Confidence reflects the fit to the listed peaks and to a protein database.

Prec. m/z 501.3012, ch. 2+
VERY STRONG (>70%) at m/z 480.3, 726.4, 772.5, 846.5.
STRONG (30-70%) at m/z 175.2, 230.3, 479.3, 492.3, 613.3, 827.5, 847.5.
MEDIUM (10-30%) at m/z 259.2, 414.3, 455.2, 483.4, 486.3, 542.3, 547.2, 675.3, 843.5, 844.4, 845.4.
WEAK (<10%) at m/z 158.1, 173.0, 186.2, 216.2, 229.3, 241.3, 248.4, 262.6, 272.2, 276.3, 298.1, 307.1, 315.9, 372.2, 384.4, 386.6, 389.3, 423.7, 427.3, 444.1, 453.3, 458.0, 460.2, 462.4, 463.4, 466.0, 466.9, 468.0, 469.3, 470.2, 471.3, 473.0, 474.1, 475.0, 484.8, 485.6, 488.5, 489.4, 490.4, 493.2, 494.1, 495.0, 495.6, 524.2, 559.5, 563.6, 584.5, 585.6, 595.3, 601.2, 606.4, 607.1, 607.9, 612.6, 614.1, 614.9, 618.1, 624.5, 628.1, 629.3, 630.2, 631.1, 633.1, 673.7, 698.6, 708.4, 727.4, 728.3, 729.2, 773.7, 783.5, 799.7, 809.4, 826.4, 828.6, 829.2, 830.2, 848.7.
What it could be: {"(tmt)-PGASAITR": "50%", "(tmt)-PGASALTR": "50%"}
Mass alone cannot separate the I and L versions.
Precursor neutral mass: 1000.588 Da
Annotation, taking the likeliest candidate: y1 175.2, y3 389.3, y4 460.2, y5 547.2, y7 675.3, b2 384.4, b3 455.2, b4 542.3, b5 613.3, b6 726.4, b7 827.5, y1-NH3 158.1, y2-NH3 259.2, y3-NH3 372.2, b5-H2O 595.3, b6-H2O 708.4, a3 427.3, precursor-H2O²⁺ 492.3, b6 iso1 727.4, b7 iso1 828.6

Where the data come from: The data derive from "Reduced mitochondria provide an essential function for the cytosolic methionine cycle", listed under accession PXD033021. Source species: Paratrimastix pyriformis. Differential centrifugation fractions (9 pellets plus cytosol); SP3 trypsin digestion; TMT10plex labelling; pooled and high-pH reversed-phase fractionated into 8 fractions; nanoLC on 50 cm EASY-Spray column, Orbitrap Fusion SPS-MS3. Conditions of this sample: material: cells; tmt channels: differential centrifugation subcellular fractions (LOPIT). Digested with trypsin. Instrument = Orbitrap Fusion; fragmentation = CID. Low-resolution MS/MS; allow 0.5 m/z on fragment masses.